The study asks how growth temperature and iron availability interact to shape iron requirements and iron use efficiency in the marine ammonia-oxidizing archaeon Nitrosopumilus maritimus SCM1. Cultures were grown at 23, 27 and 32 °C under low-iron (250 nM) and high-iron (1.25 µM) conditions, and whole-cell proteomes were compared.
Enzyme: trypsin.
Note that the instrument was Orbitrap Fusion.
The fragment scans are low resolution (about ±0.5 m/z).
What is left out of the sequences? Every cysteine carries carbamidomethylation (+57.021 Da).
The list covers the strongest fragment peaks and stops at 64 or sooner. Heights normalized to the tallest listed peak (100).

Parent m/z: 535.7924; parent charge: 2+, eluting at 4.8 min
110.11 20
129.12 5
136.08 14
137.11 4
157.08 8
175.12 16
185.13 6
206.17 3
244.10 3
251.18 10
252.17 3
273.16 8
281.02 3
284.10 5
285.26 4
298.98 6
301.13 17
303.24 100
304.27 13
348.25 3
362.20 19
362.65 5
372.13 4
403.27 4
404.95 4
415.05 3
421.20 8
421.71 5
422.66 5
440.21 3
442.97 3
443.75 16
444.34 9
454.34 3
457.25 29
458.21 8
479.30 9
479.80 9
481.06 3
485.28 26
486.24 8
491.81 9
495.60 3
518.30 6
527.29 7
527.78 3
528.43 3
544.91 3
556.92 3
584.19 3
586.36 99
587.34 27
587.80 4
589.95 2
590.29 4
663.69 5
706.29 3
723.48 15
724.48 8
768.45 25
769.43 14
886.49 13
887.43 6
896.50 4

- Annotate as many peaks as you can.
  110.11 imm(H) | 136.08 imm(Y) | 175.12 y1 | 185.13 b2 | 303.24 y2 | 348.25 b3 | 362.20 y6(2+) | 443.75 y7(2+) | 457.25 a4 | 479.30 y8(2+) | 485.28 b4 | 486.24 b4 iso1 | 586.36 y5 | 587.34 y5 iso1 | 706.29 y6-NH3 | 723.48 y6 | 724.48 y6 iso1 | 768.45 b7 | 769.43 b7 iso1 | 886.49 y7 | 887.43 y7 iso1 | 896.50 b8

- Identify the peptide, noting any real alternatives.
  LAYHPADKR
Est. probability: 99%
Other contenders: -

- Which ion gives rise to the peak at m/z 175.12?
  Ion: y1. m/z: 175.12. Corresponds to the last residue (R), charge 1+.